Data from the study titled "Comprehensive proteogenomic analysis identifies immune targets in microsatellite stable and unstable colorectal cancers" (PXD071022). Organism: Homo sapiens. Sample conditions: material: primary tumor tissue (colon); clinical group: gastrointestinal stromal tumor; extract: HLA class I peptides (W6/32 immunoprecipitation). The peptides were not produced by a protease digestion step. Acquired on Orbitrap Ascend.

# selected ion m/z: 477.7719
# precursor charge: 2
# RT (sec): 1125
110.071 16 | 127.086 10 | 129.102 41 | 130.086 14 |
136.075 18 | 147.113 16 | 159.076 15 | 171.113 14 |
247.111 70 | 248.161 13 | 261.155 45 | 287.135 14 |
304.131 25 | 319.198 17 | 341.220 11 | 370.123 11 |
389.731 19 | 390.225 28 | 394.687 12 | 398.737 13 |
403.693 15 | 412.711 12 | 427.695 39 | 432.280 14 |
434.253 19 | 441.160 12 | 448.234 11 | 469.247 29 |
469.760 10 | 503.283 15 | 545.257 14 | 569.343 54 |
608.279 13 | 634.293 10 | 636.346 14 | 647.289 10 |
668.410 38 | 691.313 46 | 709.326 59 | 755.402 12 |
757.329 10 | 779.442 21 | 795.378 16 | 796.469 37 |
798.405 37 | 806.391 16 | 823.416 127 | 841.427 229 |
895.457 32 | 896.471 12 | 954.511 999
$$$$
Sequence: SAQVHIATK
Est. probability: 0.99
Alternatives: nothing close
PTMs: none
Molecular formula: C41H71N13O13
Backbone bonds with an ion: 8 of 8
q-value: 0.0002
Protein: A-kinase anchor protein 11 (AKAP11, Q9UKA4)
Protein's organism: Homo sapiens
Precursor neutral mass: 953.529 Da
Residues whose order the peaks leave open: none
Annotation: 569.343 = y5+ | 129.102 = y1-H2O+ | 668.410 = y6+ | 796.469 = y7+ | 390.225 = y7-NH3++ | 779.442 = y7-NH3+ | 434.253 = y8++ | 389.731 = y7-H2O++ | 319.198 = y3+ | 147.113 = y1+ | 110.071 = imm H | 159.076 = b2+ | 130.086 = y1-NH3+ | 287.135 = b3+ | 636.346 = b6+ | 432.280 = y4+ | 248.161 = y2+ | 398.737 = y7++